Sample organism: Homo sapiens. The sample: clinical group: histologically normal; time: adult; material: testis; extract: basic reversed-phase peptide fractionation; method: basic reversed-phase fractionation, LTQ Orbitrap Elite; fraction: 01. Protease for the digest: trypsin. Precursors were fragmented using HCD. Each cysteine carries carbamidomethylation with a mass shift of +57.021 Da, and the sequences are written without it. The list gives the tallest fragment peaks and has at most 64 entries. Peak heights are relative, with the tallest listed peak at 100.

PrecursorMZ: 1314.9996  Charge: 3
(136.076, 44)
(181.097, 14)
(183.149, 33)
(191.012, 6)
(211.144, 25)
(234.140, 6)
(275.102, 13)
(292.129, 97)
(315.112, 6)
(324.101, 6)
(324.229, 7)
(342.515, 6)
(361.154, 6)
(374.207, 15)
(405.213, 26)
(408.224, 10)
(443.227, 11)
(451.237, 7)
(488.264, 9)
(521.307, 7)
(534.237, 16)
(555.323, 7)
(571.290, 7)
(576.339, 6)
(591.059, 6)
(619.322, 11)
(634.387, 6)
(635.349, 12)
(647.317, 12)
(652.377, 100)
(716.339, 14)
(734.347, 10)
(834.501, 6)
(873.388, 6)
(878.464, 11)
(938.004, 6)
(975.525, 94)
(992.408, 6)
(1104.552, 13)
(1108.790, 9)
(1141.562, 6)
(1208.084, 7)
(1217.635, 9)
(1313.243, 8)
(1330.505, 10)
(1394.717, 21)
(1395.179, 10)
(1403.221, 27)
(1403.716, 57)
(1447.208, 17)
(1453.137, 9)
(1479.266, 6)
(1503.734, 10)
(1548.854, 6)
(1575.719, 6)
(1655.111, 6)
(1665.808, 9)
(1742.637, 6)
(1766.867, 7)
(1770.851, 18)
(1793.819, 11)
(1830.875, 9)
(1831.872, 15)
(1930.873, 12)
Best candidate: YQLPIYCLSPPVNLLLEHTEEESLEPPEPPPSVR (confidence 0.90)
Theoretical neutral mass: 3941.9761 Da | Share of listed intensity explained: 67% | Taxon: Homo sapiens | Stretches of unproven order: Y1-Q2, P4-S9, P10-S23, P27-E28, P30-R34
Interpreted peaks:
immonium Y 136.08
internal-LP-CO 183.15
internal-LP 211.14
b2-NH3 275.10
b2 292.13
internal-YC 324.10
internal-LPI 324.23
internal-CLS 361.15
internal-PIY 374.21
b3 405.21
internal-PPVN 408.22
y9²⁺ 488.26
internal-PPVNL 521.31
internal-PIYC 534.24
y5 555.32
internal-PPVNLL 634.39
y6-NH3 635.35
internal-PIYCL 647.32
y6 652.38
y8 878.46
y9 975.53
y10 1104.55
y11 1217.64
y25-NH3²⁺ 1394.72
y25²⁺ 1403.22
y25²⁺ M+1 1403.72